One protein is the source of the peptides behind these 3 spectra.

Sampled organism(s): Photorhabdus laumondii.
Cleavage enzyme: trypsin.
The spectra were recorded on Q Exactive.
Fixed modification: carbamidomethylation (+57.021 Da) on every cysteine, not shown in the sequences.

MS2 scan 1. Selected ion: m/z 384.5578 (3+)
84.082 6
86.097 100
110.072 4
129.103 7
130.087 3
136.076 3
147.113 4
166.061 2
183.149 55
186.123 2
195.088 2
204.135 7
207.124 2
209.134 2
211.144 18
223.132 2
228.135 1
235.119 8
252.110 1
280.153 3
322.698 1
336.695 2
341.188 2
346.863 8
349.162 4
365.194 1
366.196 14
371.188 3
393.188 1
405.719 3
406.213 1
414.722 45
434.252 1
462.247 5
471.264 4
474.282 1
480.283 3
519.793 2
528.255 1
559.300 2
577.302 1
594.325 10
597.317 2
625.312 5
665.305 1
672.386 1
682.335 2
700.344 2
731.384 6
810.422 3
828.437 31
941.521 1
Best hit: IPLPHNLYGK 99%
Identified fragments: 147.113 -> y1, 204.135 -> y2, 480.283 -> y4, 594.325 -> y5, 731.384 -> y6, 366.196 -> y6^2, 828.437 -> y7, 414.722 -> y7^2, 941.521 -> y8, 471.264 -> y8^2, 519.793 -> y9^2, 346.863 -> y9^3, 211.144 -> b2, 672.386 -> b6, 336.695 -> b6^2, 129.103 -> y1-H2O, 130.087 -> y1-NH3, 186.123 -> y2-H2O, 577.302 -> y5-NH3, 406.213 -> y7-NH3^2, 183.149 -> a2, 207.124 -> internal-PH-CO, 228.135 -> internal-NL, 235.119 -> internal-PH, 252.110 -> internal-HN, 349.162 -> internal-PHN, 365.194 -> internal-HNL, 462.247 -> internal-LPHN, 528.255 -> internal-HNLY, 559.300 -> internal-PLPHN, 625.312 -> internal-PHNLY, 682.335 -> internal-PHNLYG, 84.082 -> imm. K-NH3, 86.097 -> imm. L/I, 110.072 -> imm. H, 136.076 -> imm. Y

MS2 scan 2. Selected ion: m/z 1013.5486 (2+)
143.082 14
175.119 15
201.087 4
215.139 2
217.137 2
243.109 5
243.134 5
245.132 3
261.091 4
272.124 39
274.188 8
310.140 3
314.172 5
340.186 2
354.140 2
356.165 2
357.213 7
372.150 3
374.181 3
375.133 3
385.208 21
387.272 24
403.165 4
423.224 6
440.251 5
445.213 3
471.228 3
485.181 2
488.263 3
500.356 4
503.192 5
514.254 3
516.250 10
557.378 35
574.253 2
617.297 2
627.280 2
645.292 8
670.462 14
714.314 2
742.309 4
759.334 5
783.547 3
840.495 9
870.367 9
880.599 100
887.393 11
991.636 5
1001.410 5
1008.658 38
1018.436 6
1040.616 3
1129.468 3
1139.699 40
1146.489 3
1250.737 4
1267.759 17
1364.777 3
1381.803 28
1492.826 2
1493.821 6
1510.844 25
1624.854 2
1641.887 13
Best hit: AAELMENQMQPLLGILVR 99%
Identified fragments: 175.119 -> y1, 274.188 -> y2, 387.272 -> y3, 500.356 -> y4, 557.378 -> y5, 670.462 -> y6, 783.547 -> y7, 880.599 -> y8, 1008.658 -> y9, 1139.699 -> y10, 1267.759 -> y11, 1381.803 -> y12, 1510.844 -> y13, 1641.887 -> y14, 143.082 -> b2, 272.124 -> b3, 385.208 -> b4, 516.250 -> b5, 645.292 -> b6, 759.334 -> b7, 887.393 -> b8, 1018.436 -> b9, 1146.489 -> b10, 991.636 -> y9-NH3, 1250.737 -> y11-NH3, 1364.777 -> y12-NH3, 1492.826 -> y13-H2O, 1493.821 -> y13-NH3, 1624.854 -> y14-NH3, 627.280 -> b6-H2O, 742.309 -> b7-NH3, 870.367 -> b8-NH3, 1001.410 -> b9-NH3, 1129.468 -> b10-NH3, 357.213 -> a4, 617.297 -> a6, 201.087 -> internal-AE, 215.139 -> internal-EL-CO, 217.137 -> internal-LM-CO, 243.109 -> internal-NQ, 243.134 -> internal-EL, 245.132 -> internal-LM, 261.091 -> internal-ME, 314.172 -> internal-AEL, 354.140 -> internal-ENQ-H2O, 356.165 -> internal-ELM-H2O, 372.150 -> internal-ENQ, 374.181 -> internal-ELM, 375.133 -> internal-MEN, 445.213 -> internal-AELM, 503.192 -> internal-MENQ

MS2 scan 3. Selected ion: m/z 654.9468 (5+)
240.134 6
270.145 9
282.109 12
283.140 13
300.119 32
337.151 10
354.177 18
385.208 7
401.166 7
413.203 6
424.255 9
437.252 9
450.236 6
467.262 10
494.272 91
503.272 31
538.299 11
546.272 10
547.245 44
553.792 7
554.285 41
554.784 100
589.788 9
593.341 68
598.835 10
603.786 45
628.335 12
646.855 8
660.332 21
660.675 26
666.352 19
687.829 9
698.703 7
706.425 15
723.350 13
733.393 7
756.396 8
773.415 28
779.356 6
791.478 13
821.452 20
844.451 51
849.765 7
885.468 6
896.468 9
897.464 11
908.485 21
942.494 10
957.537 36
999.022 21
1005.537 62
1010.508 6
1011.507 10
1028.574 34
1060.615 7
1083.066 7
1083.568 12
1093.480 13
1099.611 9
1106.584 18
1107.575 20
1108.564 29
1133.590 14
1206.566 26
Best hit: LGGNYHHQGELPAAKPVINPATPSDIVGYVR 99%
Identified fragments: 437.252 -> y3, 494.272 -> y4, 593.341 -> y5, 706.425 -> y6, 821.452 -> y7, 908.485 -> y8, 1005.537 -> y9, 503.272 -> y9^2, 1106.584 -> y10, 553.792 -> y10^2, 779.356 -> b7, 1093.480 -> b10, 547.245 -> b10^2, 1206.566 -> b11, 603.786 -> b11^2, 687.829 -> b13^2, 723.350 -> b14^2, 628.335 -> b18^3, 999.022 -> b19^2, 666.352 -> b19^3, 698.703 -> b20^3, 1083.066 -> b21^2, 1133.590 -> b22^2, 240.134 -> internal-PAA, 270.145 -> internal-PAT, 282.109 -> internal-PSD-H2O, 300.119 -> internal-PSD, 385.208 -> internal-DIVG, 401.166 -> internal-TPSD, 413.203 -> internal-PSDI, 424.255 -> internal-PVIN, 1083.568 -> b21^2 isotope, 1107.575 -> y10 isotope
Likely co-fragmented peptide: NPAALALIEENR, charge 2, m/z 655.86; its peaks: 283.140 -> b3, 354.177 -> b4, 467.262 -> b5, 538.299 -> b6, 660.332 -> y5, 773.415 -> y6, 844.451 -> y7, 957.537 -> y8, 1028.574 -> y9, 1099.611 -> y10

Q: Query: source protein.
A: Bifunctional protein PutA (putA, A0A6L9JJ78).

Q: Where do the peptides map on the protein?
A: IPLPHNLYGK (605-614), LGGNYHHQGELPAAKPVINPATPSDIVGYVR (651-681), AAELMENQMQPLLGILVR (717-734).

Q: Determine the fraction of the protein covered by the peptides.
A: 59 of 1326 residues, which is 4%.